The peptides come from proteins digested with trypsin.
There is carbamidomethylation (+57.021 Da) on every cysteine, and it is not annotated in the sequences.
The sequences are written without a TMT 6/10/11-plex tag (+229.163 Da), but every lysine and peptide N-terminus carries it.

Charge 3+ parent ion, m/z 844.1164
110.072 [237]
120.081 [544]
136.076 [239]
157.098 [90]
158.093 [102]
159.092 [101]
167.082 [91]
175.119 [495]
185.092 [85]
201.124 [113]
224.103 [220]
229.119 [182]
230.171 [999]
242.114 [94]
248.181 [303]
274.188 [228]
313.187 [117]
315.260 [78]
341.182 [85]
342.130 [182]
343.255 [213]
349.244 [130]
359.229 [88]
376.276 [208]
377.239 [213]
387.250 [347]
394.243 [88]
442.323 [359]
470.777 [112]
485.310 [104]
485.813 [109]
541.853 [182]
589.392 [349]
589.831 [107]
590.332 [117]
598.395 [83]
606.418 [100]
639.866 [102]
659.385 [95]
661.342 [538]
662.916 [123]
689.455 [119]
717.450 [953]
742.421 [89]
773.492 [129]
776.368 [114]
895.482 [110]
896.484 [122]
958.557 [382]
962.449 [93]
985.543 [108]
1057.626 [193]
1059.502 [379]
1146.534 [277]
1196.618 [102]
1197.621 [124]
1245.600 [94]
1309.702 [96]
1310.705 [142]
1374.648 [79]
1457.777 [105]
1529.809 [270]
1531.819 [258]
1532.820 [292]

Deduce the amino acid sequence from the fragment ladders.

A precursor at m/z 844.1164 with charge 3+ means a neutral mass of 2529.327 Da.

y series, C-terminal end first, starting from the mass of water plus a proton (19.018):
y1 175.119: +156.101 = R
y2 274.188: +99.069 = V
y(n) 661.342: +387.154 = a stretch of undetermined residues
y(n) 776.368: +115.026 = D
y(n) 962.449: +186.081 = W
y(n) 1059.502: +97.053 = P
y(n) 1146.534: +87.032 = S
y(n) 1245.600: +99.066 = V
y(n) 1374.648: +129.048 = E
Gap from the last y ion to MH+: 1155.69 = a stretch of undetermined residues

b ladder as read from the N-terminus, with a proton (1.007) as the base:
b1 343.255: +342.248 = L/I with the terminal +229.16
b2 442.323: +99.068 = V
b3 589.392: +147.069 = F
b4 717.450: +128.058 = Q
b(n) 958.557: +241.107 = a stretch of undetermined residues
b(n) 1057.626: +99.069 = V

Between the cleavages of b 1057.626 and y 1374.648, by the precursor mass: 99.07 = V

So far the sequence reads LVFQ<241.107>VVEVSPWD<387.154>VR, with masses in place of the unread parts. Mass does not tell L from I, so L stands for either.

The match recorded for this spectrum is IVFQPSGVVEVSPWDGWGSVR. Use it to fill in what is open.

PSG weighs 241.106, for the gap of 241.107.
GWGS weighs 387.154, for the gap of 387.154.
The peptide's calculated mass is 2529.322 Da.

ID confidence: confident, 99%
Fragment ions:
mz,ion
120.08,immonium F
157.10,internal-GV
158.09,y1-NH3
159.09,immonium W
167.08,internal-PS-H2O
175.12,y1
185.09,internal-PS
201.12,internal-VE-CO
224.10,internal-PSG-H2O
229.12,internal-VE
230.17,intact tag
242.11,internal-PSG
274.19,y2
315.26,a1
341.18,internal-PSGV
343.26,b1
442.32,b2
589.39,b3
661.34,y6
689.46,a4
717.45,b4
776.37,y7
958.56,b7
962.45,y8
1057.63,b8
1059.50,y9
1146.53,y10
1245.60,y11
1374.65,y12